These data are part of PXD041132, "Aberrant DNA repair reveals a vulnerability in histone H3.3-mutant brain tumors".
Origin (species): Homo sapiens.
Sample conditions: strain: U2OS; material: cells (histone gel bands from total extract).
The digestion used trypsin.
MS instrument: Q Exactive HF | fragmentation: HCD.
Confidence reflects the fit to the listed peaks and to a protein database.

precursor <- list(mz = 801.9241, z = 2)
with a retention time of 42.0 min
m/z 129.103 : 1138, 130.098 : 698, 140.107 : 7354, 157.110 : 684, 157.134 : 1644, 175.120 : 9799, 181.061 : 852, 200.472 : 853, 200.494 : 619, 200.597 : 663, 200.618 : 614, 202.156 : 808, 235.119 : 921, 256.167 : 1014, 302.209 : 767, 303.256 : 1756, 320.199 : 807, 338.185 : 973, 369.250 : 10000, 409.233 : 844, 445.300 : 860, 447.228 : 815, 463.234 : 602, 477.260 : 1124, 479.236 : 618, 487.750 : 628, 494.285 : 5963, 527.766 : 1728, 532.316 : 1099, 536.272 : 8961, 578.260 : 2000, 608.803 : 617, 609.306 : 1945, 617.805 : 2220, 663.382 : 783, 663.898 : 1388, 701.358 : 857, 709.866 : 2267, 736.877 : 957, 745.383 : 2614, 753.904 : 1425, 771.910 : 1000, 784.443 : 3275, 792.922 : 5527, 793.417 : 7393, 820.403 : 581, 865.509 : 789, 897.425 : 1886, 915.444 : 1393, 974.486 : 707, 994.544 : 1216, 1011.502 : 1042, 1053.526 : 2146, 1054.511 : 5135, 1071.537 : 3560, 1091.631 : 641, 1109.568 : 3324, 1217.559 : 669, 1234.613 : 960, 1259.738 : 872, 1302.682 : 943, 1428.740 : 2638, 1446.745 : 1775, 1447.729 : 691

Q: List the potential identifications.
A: IAK(prop)YPHVEDYRR 0.90

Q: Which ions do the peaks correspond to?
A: 369.250: b3, 175.120: y1, 536.272: y8^2, 793.417: precursor-17^2, 494.285: y3, 792.922: precursor-18^2, 1054.511: y8-17, 1071.537: y8, 1109.568: b9, 1428.740: b11, 745.383: y11^2, 709.866: y10^2, 617.805: y9^2, 1053.526: y8-18, 578.260: PHVED internal, 609.306: y4, 527.766: y8-17^2, 157.134: a2, 994.544: b8, 477.260: y3-17, 532.316: b4, 256.167: AK(prop) internal, 1234.613: y9, 736.877: y11-17^2, 235.119: PH internal, 701.358: y10-17^2, 865.509: b7, 974.486: y7, 157.110: y1-18, 1217.559: y9-17, 487.750: y7^2, 479.236: y7-17^2, 608.803: y9-18^2, 463.234: PHVE internal, 820.403: y6-17

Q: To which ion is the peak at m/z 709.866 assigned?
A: The peak at m/z 709.866 belongs to y10^2, i.e. the last 10 residues (KYPHVEDYRR), charge 2+.